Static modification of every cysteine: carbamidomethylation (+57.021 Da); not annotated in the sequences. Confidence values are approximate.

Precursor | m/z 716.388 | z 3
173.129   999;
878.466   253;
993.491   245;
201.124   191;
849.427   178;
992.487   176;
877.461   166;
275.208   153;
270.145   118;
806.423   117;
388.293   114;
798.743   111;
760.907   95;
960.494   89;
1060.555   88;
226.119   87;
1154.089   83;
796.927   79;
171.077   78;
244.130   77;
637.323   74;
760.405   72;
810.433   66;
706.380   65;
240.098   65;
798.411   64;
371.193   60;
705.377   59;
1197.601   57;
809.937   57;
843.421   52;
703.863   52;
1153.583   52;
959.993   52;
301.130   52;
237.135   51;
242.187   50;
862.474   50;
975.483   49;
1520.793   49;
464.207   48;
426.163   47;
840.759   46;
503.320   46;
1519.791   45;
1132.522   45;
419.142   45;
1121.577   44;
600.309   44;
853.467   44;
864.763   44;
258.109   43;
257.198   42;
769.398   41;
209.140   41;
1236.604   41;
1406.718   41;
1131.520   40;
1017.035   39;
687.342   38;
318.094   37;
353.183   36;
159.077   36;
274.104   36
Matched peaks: 862.474 y7; 796.927 y14^2+; 853.467 y15^2+
Rank 1: LAEQIATLCATLKEYPAVR
Posterior probability: 60%
Alternative assignments: anything else [40%]
Neutral mass: 2146.142 Da

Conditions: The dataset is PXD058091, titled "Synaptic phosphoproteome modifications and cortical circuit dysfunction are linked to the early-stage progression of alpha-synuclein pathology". Species sampled: Mus musculus. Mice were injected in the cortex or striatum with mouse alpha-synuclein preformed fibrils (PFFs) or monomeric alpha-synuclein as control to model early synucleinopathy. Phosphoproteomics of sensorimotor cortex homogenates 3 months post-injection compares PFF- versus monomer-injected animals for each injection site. Sample conditions: strain: C57; material: sensorimotor cortex homogenate; treatment: alpha-synuclein preformed fibrils; time: 3 months post-injection; extract: phosphopeptide enrichment (PolyMAC). Digest: trypsin. Instrument: Orbitrap Fusion Lumos, HCD.